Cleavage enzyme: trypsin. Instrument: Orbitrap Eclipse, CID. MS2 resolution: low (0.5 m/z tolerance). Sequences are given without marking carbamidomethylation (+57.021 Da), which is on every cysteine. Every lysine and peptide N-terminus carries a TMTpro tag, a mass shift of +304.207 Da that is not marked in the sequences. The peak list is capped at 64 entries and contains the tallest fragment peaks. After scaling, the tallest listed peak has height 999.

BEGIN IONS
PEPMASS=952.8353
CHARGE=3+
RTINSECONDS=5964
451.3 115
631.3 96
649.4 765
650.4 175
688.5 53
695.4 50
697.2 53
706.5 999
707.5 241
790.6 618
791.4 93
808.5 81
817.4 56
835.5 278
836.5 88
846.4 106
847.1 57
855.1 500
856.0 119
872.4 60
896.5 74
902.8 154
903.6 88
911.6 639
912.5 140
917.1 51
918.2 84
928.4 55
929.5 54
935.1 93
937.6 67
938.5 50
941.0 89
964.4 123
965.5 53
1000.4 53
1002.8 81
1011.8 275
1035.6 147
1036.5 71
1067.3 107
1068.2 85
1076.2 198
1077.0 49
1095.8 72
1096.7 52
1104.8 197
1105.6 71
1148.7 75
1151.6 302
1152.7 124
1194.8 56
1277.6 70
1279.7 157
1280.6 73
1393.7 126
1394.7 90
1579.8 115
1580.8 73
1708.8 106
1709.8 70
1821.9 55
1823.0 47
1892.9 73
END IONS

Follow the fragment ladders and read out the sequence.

The neutral mass calculated from the precursor m/z 952.8353 and charge 3+ is 2855.484 Da.

y ladder (C-terminus first), start = water + proton (19.018):
y1 451.3: +432.3 = K(+304.21)
y3 649.4: +198.1 = a gap that may be P + T, or V + V (this step gives no order)
y4 706.5: +57.1 = G
y5 835.5: +129.0 = E
y6 964.4: +128.9 = E
y7 1035.6: +71.2 = A
y8 1148.7: +113.1 = L/I
y9 1277.6: +128.9 = E
The whole peptide (MH+) lies 1578.9 above the last y ion, matching a gap (residues unknown)

Start at 1.007 (a proton) and follow the b series from the N-terminus:
b 695.4: +694.4 = a gap (residues unknown)
b 808.5: +113.1 = L/I
b 937.6: +129.1 = E
b 1151.6: +214.0 = a gap that may be D + V, or L/I + T (this step gives no order)
b 1279.7: +128.1 = Q
b 1393.7: +114.0 = N
b 1579.8: +186.1 = W
b 1708.8: +129.0 = E
b 1821.9: +113.1 = L/I
b 1892.9: +71.0 = A

From these steps alone: [gap 694.4]LE[gap 214.0]QNWELAEEG[gap 198.1]K. I and L are not distinguished.

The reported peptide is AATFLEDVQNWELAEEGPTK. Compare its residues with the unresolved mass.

694.4 Da is [TMTpro]-AATF, whose residues add up to 694.397.
214.0 Da is DV, whose residues add up to 214.095.
198.1 Da is PT, whose residues add up to 198.100.
The whole peptide comes to 2855.484 Da, against 2855.484 measured.

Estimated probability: 0.99
Peak annotations: y4 = 706.5 | y3 = 649.4 | b13^2+ = 911.6 | b11^2+ = 790.6 | b12^2+ = 855.1 | b8 = 1151.6 | y5 = 835.5 | b15^2+ = 1011.8 | y4 isotope = 707.5 | b16^2+ = 1076.2 | b17^2+ = 1104.8 | y3 isotope = 650.4 | b9 = 1279.7 | y13^2+ or b13-H2O^2+ = 902.8 | y7 = 1035.6 | b10 = 1393.7 | b8 isotope = 1152.7 | y6 = 964.4 | b11 = 1579.8 | y1 = 451.3 | b12-H2O^2+ or b12-NH3^2+ = 846.4 | b12 = 1708.8 | y3-H2O or b9-H2O^2+ = 631.3 | b10 isotope = 1394.7 | y5 isotope = 836.5 | b5 = 808.5 | y8 = 1148.7 | b9 isotope = 1280.6 | b14 = 1892.9 | b11 isotope = 1580.8 | y7 isotope = 1036.5 | b12 isotope = 1709.8 | y9 = 1277.6 | b6 = 937.6 | b19-H2O^2+ = 1194.8 | y5-H2O = 817.4 | b13 = 1821.9 | y6 isotope = 965.5 | b10^2+ = 697.2 | b4 = 695.4 | b6 isotope = 938.5 | b13 isotope = 1823.0